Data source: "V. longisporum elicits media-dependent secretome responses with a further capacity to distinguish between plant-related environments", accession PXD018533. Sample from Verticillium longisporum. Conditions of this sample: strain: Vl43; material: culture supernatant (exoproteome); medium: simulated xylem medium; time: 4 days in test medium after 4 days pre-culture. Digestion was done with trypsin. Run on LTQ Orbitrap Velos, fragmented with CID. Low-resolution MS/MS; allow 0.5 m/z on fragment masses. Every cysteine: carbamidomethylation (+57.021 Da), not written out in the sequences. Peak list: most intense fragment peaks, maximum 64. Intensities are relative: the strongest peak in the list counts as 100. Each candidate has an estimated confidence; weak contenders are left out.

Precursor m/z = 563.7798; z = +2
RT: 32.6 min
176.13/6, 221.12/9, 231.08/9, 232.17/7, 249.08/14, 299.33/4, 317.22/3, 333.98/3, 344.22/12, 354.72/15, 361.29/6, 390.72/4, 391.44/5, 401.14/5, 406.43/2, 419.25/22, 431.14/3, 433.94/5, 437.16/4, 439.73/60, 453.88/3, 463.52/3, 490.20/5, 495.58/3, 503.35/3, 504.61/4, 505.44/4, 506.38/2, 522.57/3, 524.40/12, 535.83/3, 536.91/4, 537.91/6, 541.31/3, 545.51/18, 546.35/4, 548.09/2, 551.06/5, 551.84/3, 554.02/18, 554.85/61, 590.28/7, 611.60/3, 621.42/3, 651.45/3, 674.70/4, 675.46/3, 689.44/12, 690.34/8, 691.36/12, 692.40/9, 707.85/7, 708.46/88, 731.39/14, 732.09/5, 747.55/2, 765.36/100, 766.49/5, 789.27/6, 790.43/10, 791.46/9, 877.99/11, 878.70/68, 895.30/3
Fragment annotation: 361.29 -> y3 | 524.40 -> y4 | 708.46 -> y6 | 354.72 -> y6^2 | 765.36 -> y7 | 878.70 -> y8 | 439.73 -> y8^2 | 249.08 -> b2 | 419.25 -> b4 | 895.30 -> b8 | 691.36 -> y6-NH3 | 231.08 -> b2-H2O | 401.14 -> b4-H2O | 221.12 -> a2 | 344.22 -> b3-H2O or y3-NH3 | 554.85 -> parent-H2O^2
Possible identities:
1. FTLGPSYEGR | 99%
PTMs: none | Elemental formula: C51H75N13O16 | Monoisotopic mass: 1125.5455 Da | Mass error: -0.4 ppm | Matched intensity: 65% | Bonds covered: 6 of 9 | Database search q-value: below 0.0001 | Observed mass: 1125.545 Da | Order taken from the database: F1-T2, P5-S6, G9-R10